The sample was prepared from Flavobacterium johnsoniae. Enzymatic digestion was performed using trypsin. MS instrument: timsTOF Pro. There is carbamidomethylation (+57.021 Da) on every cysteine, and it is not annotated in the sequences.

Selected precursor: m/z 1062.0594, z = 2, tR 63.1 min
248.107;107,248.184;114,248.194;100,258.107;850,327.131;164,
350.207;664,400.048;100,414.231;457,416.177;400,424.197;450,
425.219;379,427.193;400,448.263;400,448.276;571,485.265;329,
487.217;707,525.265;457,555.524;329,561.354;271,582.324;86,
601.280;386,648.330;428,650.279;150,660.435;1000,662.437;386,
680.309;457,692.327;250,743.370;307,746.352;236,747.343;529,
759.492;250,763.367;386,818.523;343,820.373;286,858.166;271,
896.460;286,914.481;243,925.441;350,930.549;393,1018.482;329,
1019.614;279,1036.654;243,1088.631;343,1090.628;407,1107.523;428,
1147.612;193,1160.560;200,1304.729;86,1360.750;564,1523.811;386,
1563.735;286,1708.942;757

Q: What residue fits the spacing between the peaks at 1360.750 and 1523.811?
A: Gap of 163.061 observed, consistent with residue mass 163.063 for tyrosine (Y).

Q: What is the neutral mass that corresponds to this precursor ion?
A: By the relation M = (m/z − 1.00728) × 2, M is 2122.104 Da.

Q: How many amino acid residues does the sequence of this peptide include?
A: Residue count: 22.

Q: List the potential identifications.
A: DAASAAIYGSQASNGVVLVTTK, very strong, 99%

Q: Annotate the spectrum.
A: b3 (258.107), b4-H2O (327.131), b5 (416.177), y4 (448.276), b6 (487.217), y5 (561.354), y6 (660.435), y7 (759.492), b8 (763.367), b9 (820.373), y9 (930.549), y11 (1088.631), y14 (1360.750), y15 (1523.811)

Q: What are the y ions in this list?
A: y4, y5, y6, y7, y9, y11, y14 and y15.

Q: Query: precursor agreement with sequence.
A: theoretical_mz=1062.0526; error=+6.4 ppm.

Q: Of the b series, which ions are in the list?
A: b3, b5, b6, b8 and b9.